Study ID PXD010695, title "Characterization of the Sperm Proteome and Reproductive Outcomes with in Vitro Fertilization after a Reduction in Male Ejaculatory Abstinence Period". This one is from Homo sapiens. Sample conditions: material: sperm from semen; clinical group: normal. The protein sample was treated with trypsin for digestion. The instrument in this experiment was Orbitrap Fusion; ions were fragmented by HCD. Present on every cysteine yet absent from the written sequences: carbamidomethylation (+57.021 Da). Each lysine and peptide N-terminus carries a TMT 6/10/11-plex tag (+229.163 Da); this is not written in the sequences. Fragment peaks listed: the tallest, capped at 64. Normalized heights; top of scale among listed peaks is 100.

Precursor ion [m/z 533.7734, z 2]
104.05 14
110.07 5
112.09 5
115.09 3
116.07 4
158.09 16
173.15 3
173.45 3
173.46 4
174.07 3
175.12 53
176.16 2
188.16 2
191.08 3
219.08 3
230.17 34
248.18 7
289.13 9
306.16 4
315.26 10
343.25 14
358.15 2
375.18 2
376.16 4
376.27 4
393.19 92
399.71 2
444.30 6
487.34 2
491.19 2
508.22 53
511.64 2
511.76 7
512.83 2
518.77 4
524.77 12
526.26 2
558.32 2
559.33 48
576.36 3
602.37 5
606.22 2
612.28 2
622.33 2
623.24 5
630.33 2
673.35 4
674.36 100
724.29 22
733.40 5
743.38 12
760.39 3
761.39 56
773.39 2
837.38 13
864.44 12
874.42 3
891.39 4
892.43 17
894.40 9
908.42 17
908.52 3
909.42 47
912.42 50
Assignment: LTDDSMR, very strong
Elemental formula: C40[13C]4H76N11[15N]O16S
Precursor error: -0.5 ppm
Explained intensity: 73%
Organism: Homo sapiens
Fragment annotation: 175.12 y1, 306.16 y2, 393.19 y3, 508.22 y4, 623.24 y5, 724.29 y6, 343.25 b1, 444.30 b2, 559.33 b3, 674.36 b4, 761.39 b5, 892.43 b6, 158.09 y1-17, 289.13 y2-17, 375.18 y3-18, 376.16 y3-17, 491.19 y4-17, 606.22 y5-17, 743.38 b5-18, 874.42 b6-18, 315.26 a1, 733.40 a5, 864.44 a6, 524.77 prec-18^2+, 191.08 internal-SM-28, 219.08 internal-SM, 104.05 imm. M, 112.09 imm. R-17, 230.17 cleaved tag